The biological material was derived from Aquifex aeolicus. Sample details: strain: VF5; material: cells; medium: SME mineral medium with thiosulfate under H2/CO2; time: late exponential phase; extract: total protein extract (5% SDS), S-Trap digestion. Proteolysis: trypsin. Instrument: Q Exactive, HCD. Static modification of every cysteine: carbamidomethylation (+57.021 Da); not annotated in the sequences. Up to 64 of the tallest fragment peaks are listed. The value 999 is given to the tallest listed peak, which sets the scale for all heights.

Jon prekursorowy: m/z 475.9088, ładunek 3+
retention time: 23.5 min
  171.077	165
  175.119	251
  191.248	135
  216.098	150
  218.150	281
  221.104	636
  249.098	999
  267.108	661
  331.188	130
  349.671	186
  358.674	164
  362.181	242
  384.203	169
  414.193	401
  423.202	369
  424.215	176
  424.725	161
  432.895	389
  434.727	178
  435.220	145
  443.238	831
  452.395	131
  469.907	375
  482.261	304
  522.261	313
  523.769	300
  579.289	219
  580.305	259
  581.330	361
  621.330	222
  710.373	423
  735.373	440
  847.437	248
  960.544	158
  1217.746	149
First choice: EHLAQHEVYTAK (0.99)
Theoretical neutral mass: 1424.7048 Da | Mass error: -0.2 ppm | Explained intensity: 59% | Cleavages seen: 8 of 11 | From protein: Uncharacterized protein aq_1873 (aq_1873, O67720) | Location: 18-29 | Measured neutral mass: 1424.705 Da | Residues the ladder does not order: A4-Q5, Y9-T10, A11-K12
Assigned peaks: 218.150 (y2), 249.098 (b2-H2O), 267.108 (b2), 349.671 (b6-H2O++), 358.674 (b6++), 362.181 (b3-H2O), 414.193 (b7-H2O++), 423.202 (b7++), 424.215 (y7++), 432.895 (y11+++), 469.907 (parent-H2O+++), 482.261 (y4), 523.769 (y9++), 579.289 (b5), 580.305 (y10++), 581.330 (y5), 710.373 (y6), 847.437 (y7)